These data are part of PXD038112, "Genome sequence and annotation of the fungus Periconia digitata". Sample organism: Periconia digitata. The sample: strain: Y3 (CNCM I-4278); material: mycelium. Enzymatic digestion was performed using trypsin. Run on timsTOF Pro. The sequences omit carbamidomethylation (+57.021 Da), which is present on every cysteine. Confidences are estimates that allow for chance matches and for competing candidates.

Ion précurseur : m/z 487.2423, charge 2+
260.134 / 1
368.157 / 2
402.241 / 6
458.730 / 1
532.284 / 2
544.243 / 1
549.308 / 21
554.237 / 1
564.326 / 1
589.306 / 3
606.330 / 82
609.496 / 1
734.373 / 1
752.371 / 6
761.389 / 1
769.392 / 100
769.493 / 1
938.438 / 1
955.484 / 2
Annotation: [(402.241, "y3"), (549.308, "y4"), (606.330, "y5"), (769.392, "y6"), (458.730, "y7++"), (368.157, "b3"), (532.284, "y4-NH3"), (589.306, "y5-NH3"), (752.371, "y6-NH3"), (554.237, "b5-H2O")]
Top hit: GFYGFLNR (confidence 99%)
Chemical formula: C47H64N12O11
Monoisotopic mass: 972.4818 Da
Precursor error: -12.0 ppm
Cleavages seen: 5 of 7
Protein: 21 kDa subunit of NADH dehydrogenase (PDIGIT_LOCUS11461, A0A9W4UKI9)
Organism: Periconia digitata
Observed mass: 972.470 Da